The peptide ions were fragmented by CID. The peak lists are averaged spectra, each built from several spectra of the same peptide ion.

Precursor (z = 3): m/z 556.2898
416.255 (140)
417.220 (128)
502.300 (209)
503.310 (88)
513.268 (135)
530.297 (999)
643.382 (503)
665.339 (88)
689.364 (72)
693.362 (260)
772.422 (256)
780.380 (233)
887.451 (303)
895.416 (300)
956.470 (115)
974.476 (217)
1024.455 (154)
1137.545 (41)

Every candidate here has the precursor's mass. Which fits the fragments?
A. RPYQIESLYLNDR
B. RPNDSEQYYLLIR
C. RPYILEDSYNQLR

C, i.e. RPYILEDSYNQLR.

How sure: very high, 99%
Ion assignments:
530.30  b4
643.38  b5
887.45  b7
895.42  y7
693.36  y5
772.42  b6
780.38  y6
974.48  b8
502.30  a4
1024.46  y8
416.26  y3
513.27  b4-NH3
417.22  b3
956.47  b8-H2O
503.31  a4 iso1
1137.55  b9